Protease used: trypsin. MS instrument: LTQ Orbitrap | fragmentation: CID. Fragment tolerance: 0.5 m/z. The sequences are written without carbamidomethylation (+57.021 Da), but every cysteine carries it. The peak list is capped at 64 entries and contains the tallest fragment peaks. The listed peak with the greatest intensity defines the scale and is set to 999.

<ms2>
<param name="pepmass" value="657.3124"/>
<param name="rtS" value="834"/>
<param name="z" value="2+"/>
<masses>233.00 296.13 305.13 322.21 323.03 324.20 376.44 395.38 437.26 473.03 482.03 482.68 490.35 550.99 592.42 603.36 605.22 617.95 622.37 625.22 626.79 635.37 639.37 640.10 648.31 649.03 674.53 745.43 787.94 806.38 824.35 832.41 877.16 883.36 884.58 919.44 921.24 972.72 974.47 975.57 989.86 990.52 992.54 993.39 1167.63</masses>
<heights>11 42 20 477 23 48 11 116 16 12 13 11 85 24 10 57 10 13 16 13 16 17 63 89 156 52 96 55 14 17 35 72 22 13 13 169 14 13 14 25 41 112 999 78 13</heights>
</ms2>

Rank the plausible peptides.
1) CYASSAALNQTK	0.99

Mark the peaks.
a2 296.13 | b2 324.20 | b3 395.38 | y4 490.35 | y5 603.36 | b6 640.10 | precursor-H2O++ 648.31 | y6 674.53 | y7 745.43 | b8 824.35 | y8 832.41 | y9 919.44 | y10 990.52

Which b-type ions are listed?
b2, b3, b6 and b8.

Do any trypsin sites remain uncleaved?
Zero.

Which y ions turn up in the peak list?
y4, y5, y6, y7, y8, y9 and y10.